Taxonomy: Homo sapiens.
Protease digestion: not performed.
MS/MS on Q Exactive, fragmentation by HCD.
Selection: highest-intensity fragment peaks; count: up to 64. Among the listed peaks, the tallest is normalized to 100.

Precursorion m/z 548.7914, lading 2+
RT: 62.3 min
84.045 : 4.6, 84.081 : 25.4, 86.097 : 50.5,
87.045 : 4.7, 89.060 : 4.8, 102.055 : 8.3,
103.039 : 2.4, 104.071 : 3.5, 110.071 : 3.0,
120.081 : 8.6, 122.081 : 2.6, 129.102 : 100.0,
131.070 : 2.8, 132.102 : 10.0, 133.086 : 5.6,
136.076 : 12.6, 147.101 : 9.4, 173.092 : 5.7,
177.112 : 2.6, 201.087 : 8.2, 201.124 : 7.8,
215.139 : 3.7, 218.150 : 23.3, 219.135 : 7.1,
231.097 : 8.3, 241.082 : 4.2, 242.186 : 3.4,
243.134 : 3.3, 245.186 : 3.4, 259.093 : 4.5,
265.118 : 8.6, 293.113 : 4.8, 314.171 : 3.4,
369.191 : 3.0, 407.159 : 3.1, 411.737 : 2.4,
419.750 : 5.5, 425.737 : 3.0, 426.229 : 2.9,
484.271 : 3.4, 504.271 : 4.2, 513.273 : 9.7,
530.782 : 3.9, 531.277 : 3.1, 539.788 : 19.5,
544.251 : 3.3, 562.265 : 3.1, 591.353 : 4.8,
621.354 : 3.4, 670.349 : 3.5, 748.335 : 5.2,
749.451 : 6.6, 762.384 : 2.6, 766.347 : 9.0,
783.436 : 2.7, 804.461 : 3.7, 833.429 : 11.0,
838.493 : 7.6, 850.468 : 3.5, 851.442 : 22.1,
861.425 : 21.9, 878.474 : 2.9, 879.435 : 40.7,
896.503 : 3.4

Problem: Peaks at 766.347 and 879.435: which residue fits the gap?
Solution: The gap equals 113.088 and corresponds to leucine or isoleucine (L/I), which has a residue mass of 113.084.

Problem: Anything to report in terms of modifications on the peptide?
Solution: None.

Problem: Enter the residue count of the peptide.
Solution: The peptide is 9 residues long.

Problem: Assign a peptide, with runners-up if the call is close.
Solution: {"EEFRFGIKA": "confident"}

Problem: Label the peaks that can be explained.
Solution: 84.045 = imm(E-H2O), 84.081 = imm(K-NH3), 86.097 = imm(L/I), 102.055 = a1, 120.081 = imm(F), 201.124 = y2-NH3, 218.150 = y2, 231.097 = a2, 241.082 = b2-H2O, 242.186 = int(IK), 259.093 = b2, 419.750 = y7²⁺, 484.271 = y8²⁺, 504.271 = b8²⁺, 539.788 = parent-H2O²⁺, 544.251 = b4-H2O, 562.265 = b4, 748.335 = b6-H2O, 766.347 = b6, 838.493 = y7, 851.442 = a7, 861.425 = b7-H2O, 879.435 = b7
Likely also present: AELLVSHGASL (2+, m/z 548.80): 132.102 = y1, 201.087 = b2, 219.135 = y2, 314.171 = b3, 670.349 = y7, 783.436 = y8, 878.474 = b9